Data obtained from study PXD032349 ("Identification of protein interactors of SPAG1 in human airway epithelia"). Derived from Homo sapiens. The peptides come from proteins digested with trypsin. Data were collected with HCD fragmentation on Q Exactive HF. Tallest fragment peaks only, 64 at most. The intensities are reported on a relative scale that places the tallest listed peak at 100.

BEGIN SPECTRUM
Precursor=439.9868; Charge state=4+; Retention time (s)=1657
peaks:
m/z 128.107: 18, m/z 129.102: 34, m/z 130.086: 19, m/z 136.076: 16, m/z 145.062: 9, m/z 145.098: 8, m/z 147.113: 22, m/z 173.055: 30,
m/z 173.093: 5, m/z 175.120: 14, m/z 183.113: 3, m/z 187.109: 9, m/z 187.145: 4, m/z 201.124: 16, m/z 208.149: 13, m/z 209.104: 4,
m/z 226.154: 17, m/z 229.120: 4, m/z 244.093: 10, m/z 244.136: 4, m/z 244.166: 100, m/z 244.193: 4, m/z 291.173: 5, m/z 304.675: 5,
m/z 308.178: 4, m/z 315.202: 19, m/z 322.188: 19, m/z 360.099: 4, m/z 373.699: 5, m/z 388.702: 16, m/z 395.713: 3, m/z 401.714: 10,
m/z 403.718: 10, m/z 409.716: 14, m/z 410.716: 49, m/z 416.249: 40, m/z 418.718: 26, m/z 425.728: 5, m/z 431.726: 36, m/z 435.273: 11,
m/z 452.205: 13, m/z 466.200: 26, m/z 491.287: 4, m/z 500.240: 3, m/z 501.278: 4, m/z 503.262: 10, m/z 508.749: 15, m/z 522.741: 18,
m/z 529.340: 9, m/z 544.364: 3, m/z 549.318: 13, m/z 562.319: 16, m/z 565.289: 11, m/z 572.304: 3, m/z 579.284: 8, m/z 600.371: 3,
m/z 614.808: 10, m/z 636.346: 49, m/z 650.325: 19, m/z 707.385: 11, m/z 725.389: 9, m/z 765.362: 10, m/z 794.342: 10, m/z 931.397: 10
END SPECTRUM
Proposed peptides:
* KDKEAC[Trioxidation]AHLLAITAPK	85%
Mods: trioxidation on C6
Elemental formula: C75H129N21O25S
Theoretical neutral mass: 1755.9189 Da
Share of listed intensity explained: 41%
Backbone bonds with an ion: 10 of 15
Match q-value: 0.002
From protein: Sperm-associated antigen 1 (SPAG1, Q07617)
Protein positions: 820-835
Organism: Homo sapiens
Observed mass: 1755.918 Da
Fragment assignments:
  129.102 y1-H2O+
  130.086 y1-NH3+
  147.113 y1+
  226.154 y2-H2O+
  244.166 y2+
  315.202 y3+
  322.188 int(AHL)
  360.099 int(C[Trioxidation]AH)
  416.249 y4+
  435.273 int(AHLL)
  466.200 b8++
  522.741 b9++
  529.340 y5+
  572.304 b5+
  579.284 b10++
  600.371 y6+
  614.808 b11++
  794.342 b7+
  931.397 b8+